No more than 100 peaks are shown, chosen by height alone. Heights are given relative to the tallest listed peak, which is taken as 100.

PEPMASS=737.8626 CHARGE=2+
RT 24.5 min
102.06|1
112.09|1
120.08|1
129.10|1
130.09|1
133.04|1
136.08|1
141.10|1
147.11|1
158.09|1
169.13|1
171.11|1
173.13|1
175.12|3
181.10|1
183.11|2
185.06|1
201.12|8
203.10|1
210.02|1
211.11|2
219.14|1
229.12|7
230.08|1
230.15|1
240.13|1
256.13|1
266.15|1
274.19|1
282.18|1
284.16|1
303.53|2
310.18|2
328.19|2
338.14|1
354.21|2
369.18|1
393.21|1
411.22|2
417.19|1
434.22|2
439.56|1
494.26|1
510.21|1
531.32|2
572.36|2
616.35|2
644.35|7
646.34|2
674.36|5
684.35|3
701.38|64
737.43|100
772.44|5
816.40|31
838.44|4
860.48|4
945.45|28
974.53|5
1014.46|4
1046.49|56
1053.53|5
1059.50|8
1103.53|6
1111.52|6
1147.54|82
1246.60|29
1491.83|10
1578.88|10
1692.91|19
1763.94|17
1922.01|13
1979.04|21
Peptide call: EVVTTEDGPLC[Carbamidomethyl]VR [99%]
Mods: carbamidomethylation on C11
Chemical formula: C61H103N17O23S
Monoisotopic mass: 1473.7133 Da
Precursor error: -1.8 ppm
Share of listed intensity explained: 55%
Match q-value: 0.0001
From protein: Plant heme peroxidase family profile domain-containing protein (CHLRE_05g233900v5, A8JG56)
Organism: Chlamydomonas reinhardtii
Neutral mass: 1473.711 Da
Order not shown by the fragments: E1-V2, P9-L10
Peak identities: 1147.54 y10, 701.38 y6, 1046.49 y9, 816.40 y7, 1246.60 y11, 945.45 y8, 201.12 a2, 229.12 b2, 644.35 y5, 684.35 y6-NH3, 175.12 y1, 411.22 b4-H2O, 434.22 y3, 310.18 b3-H2O, 211.11 b2-H2O, 328.19 b3, 417.19 y3-NH3, 274.19 y2, 203.10 int TT, 133.04 imm C(cam), 158.09 y1-NH3, 102.06 a1, 112.09 imm R-NH3

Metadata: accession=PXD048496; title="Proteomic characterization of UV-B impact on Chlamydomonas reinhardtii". Taxon: Chlamydomonas reinhardtii. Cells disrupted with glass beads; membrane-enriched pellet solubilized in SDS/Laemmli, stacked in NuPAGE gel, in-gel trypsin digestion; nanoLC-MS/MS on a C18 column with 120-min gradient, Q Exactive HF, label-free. The sample: material: cells, membrane-enriched pellet; treatment: control (UV-B blocked); time: 16 h; medium: High Salt Medium. Cleavage enzyme: trypsin. MS instrument: Q Exactive HF.